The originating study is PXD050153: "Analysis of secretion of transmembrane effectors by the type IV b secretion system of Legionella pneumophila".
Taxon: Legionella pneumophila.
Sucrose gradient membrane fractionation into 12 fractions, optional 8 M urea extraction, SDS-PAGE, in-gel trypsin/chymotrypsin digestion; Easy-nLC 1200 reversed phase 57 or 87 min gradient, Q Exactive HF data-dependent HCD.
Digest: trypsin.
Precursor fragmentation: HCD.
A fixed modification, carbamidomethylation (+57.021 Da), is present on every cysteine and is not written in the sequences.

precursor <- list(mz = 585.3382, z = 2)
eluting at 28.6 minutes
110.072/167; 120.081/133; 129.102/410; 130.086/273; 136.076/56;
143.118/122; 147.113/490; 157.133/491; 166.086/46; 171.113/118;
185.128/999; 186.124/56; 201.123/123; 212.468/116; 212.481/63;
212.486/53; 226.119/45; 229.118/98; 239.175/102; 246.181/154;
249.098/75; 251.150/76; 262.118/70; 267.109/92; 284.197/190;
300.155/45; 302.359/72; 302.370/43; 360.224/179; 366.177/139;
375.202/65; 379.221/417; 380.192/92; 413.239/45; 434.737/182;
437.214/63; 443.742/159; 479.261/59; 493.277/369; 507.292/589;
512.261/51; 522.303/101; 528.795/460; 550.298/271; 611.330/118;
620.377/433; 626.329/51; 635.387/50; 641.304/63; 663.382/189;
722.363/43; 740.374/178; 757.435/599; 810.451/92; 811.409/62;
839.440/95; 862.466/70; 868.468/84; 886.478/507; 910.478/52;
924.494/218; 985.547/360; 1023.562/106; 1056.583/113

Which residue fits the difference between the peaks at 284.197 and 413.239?
The gap amounts to 129.042; the matching residue is glutamate (E) at residue mass 129.043.

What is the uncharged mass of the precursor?
First m/z − 1.00728, then × 2: 1168.662 Da.

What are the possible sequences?
  LAVEHIFNVK 0.99

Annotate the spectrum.
immonium H at 110.072, immonium F at 120.081, y1-18 at 129.102, y1-17 at 130.086, int AV-28 at 143.118, y1 at 147.113, a2 at 157.133, int AV at 171.113, b2 at 185.128, int VE-28 at 201.123, int VE at 229.118, y2 at 246.181, int EH-18 at 249.098, int HI at 251.150, int FN at 262.118, int EH at 267.109, b3 at 284.197, int AVE at 300.155, y3 at 360.224, int VEH at 366.177, int IFN at 375.202, y6(2+) at 379.221, int EHI at 380.192, b4 at 413.239, y7-18(2+) at 434.737, int AVEH at 437.214, y7(2+) at 443.742, int VEHI at 479.261, y8(2+) at 493.277, y4 at 507.292, int HIFN at 512.261, a5 at 522.303, y9(2+) at 528.795, b5 at 550.298, y5 at 620.377, a6 at 635.387, b6 at 663.382, y6 at 757.435, b7 at 810.451, y7-18 at 868.468, y7 at 886.478, b8 at 924.494, y8 at 985.547, b9 at 1023.562, y9 at 1056.583

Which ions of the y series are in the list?
y1, y2, y3, y4, y5, y6, y7, y8 and y9.